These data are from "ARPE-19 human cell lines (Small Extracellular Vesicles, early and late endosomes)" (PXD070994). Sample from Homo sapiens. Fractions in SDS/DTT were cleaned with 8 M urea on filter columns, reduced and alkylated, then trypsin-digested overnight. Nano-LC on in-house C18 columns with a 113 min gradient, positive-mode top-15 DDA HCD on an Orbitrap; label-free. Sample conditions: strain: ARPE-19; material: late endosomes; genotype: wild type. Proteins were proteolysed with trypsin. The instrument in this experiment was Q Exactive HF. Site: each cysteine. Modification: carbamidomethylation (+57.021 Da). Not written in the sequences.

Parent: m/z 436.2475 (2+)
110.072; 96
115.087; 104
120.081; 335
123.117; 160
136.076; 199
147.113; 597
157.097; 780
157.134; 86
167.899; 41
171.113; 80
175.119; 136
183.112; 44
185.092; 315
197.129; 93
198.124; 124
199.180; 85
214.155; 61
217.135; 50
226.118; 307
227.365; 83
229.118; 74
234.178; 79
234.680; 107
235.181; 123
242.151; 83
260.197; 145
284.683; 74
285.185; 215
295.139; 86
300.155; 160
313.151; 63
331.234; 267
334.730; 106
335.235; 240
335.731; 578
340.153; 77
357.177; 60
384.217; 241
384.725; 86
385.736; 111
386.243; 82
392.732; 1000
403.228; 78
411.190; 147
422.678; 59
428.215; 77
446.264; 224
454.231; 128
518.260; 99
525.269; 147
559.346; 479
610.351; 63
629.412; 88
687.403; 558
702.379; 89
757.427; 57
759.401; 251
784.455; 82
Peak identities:
* 147.113 = y1
* 260.197 = y2
* 331.234 = y3
* 446.264 = y4
* 559.346 = y5
* 687.403 = y6
* 784.455 = y7
* 392.732 = y7(2+)
* 185.092 = b2
* 313.151 = b3
* 384.217 = y7-NH3(2+)
* 295.139 = b3-H2O
* 157.097 = a2
* 198.124 = internal-PQ-CO
* 214.155 = internal-QL-CO
* 226.118 = internal-PQ
* 229.118 = internal-LD
* 242.151 = internal-QL
* 300.155 = internal-LDA
* 357.177 = internal-QLD
* 428.215 = internal-QLDA
* 454.231 = internal-PQLD
* 525.269 = internal-PQLDA
Likeliest peptide: SPQLDALK
P(correct): 99%
Other candidates: none in contention
Elemental formula: C38H66N10O13 | Calculated mass: 870.4811 Da | Precursor error: -0.7 ppm | Share of listed intensity explained: 58% | Cleavages seen: 7 of 7 | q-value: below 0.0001 | Protein match: Endoplasmic reticulum metallopeptidase 1 (ERMP1, Q7Z2K6) | Neutral mass: 870.480 Da | Order not shown by the fragments: none